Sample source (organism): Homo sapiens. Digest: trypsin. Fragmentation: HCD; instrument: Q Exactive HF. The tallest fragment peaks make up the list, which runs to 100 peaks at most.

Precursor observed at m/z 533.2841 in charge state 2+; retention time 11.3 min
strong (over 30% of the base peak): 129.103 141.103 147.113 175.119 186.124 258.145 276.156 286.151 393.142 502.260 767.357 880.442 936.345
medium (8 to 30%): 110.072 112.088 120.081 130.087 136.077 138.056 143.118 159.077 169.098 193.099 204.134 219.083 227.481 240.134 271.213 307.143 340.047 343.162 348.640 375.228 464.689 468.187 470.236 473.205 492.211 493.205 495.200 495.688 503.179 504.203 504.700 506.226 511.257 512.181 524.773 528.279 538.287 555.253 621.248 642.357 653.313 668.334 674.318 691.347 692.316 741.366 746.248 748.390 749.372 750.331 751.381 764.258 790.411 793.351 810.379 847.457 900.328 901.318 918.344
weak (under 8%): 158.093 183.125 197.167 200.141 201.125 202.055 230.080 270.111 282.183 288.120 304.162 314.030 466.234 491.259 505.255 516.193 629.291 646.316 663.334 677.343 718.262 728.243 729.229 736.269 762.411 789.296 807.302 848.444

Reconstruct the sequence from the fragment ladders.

The neutral mass is 1064.554 Da for the 2+ precursor at m/z 533.2841.

The y-ion series, read from the C-terminus, with a start of 19.018 (water plus a proton):
y1 147.113: +128.095 = K
y2 276.156: +129.043 = E
y3 375.228: +99.072 = V
y4 538.287: +163.059 = Y
y5 653.313: +115.026 = D
y6 767.357: +114.044 = N
y7 880.442: +113.085 = L/I
Step from the final y ion to the whole peptide (MH+): 185.12 = K with the terminal +57.02

b ladder as read from the N-terminus, with a proton (1.007) as the base:
b1 186.124: +185.117 = K with the terminal +57.02
b ion 528.279: +342.155 = an unread stretch
b ion 691.347: +163.068 = Y
b ion 790.411: +99.064 = V
From the final b ion to the whole peptide (MH+ minus water): 257.14 = a mass that would fit E + K, or R + T

[Carbamidomethyl]-KINDYVEK matches; calculated mass 1064.550 Da. These steps cannot tell L from I.

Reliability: 85%
Marked peaks:
y1-H2O	129.103
y1-NH3	130.087
Y immonium	136.077
y1	147.113
b1	186.124
y2-H2O	258.145
a2	271.213
y2	276.156
b2-NH3	282.183
IND internal	343.162
y3	375.228
NDY internal	393.142
NDYV internal	492.211
INDY internal	506.226
b4-NH3	511.257
p-NH3^2	524.773
b4	528.279
y4	538.287
y5	653.313
b5-NH3	674.318
b5	691.347
y6-NH3	750.331
a6	762.411
y6	767.357
b6	790.411
y7	880.442